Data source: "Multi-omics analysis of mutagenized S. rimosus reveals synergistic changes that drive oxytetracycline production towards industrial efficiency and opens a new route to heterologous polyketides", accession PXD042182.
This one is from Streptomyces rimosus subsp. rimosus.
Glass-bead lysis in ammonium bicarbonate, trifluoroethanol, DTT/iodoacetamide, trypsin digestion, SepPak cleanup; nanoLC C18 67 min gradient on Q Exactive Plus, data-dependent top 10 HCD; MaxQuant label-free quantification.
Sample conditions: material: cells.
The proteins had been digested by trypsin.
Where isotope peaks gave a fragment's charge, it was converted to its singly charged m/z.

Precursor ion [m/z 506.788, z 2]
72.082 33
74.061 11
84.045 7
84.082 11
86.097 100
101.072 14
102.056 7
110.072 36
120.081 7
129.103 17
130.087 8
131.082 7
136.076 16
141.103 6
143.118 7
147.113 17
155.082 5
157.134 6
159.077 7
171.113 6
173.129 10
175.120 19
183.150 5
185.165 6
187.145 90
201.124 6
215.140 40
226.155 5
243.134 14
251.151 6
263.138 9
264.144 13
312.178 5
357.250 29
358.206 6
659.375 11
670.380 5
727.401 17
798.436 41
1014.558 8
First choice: TLAGPTDPIK
Reliability: 99%
Mods: none
Share of listed intensity explained: 58%
Bond coverage: 5 of 9
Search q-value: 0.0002
Protein: Nucleoside diphosphate kinase (ndkA, A0ABY3Z679)
Peak annotations:
72.082 33 ?
74.061 11 a1+
84.045 7 ?
84.082 11 K-NH3 immonium
86.097 100 L/I immonium
101.072 14 ?
102.056 7 ?
110.072 36 ?
120.081 7 ?
129.103 17 y1-H2O+
130.087 8 y1-NH3+
131.082 7 ?
136.076 16 ?
141.103 6 ?
143.118 7 ?
147.113 17 y1+
155.082 5 internal GP
157.134 6 ?
159.077 7 ?
171.113 6 ?
173.129 10 ?
175.120 19 ?
183.150 5 ?
185.165 6 ?
187.145 90 a2+
201.124 6 ?
215.140 40 b2+
226.155 5 ?
243.134 14 ?
251.151 6 ?
263.138 9 ?
264.144 13 ?
312.178 5 ?
357.250 29 y3+
358.206 6 ?
659.375 11 ?
670.380 5 y6+
727.401 17 y7+
798.436 41 y8+
1014.558 8 ?